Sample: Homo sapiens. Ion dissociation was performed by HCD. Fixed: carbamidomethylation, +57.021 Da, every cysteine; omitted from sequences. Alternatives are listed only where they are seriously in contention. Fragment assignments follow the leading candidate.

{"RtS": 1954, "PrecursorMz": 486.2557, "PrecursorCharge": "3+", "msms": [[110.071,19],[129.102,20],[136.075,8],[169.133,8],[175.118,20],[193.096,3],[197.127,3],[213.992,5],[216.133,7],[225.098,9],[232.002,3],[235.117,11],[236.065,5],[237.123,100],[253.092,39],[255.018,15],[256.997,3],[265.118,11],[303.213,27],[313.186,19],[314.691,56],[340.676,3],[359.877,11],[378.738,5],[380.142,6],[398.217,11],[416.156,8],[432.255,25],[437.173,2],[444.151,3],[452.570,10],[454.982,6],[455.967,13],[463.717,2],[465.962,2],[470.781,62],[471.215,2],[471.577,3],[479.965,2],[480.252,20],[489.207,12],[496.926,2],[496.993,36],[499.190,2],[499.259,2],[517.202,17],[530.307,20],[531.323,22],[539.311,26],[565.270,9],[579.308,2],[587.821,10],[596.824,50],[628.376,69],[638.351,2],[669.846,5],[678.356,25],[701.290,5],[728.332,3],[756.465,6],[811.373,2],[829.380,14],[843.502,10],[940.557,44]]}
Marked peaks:
a2	237.123
y5	628.376
y8²⁺	470.781
y5²⁺	314.691
y10²⁺	596.824
y8	940.557
int. DH	253.092
y2	303.213
y9²⁺	539.311
y3	432.255
y11²⁺	678.356
y4	531.323
parent-H2O³⁺	480.252
y1	175.118
y9-H2O²⁺	530.307
imm(H)	110.071
int. PSK	313.186
b4	517.202
b7	829.380
a4	489.207
y9³⁺	359.877
y10³⁺	398.217
b2	265.118
int. HP	235.117
y7	843.502
y11³⁺	452.570
y10-H2O²⁺	587.821
int. DH-CO	225.098
int. YDH	416.156
int. PV-CO	169.133
imm(Y)	136.075
int. SK	216.133
y6	756.465
b3	380.142
b6	701.290
y11-NH3²⁺	669.846
y6²⁺	378.738
int. PV	197.127
b4-H2O	499.190
int. PSKPVE	638.351
b7-H2O	811.373
b8²⁺	463.717
Match: TYDHPSKPVEKR
Confidence: 99%
Mods: none | Mass error: -1.2 ppm | Matched intensity: 85% | Protein's organism: Homo sapiens | Stretches of unproven order: none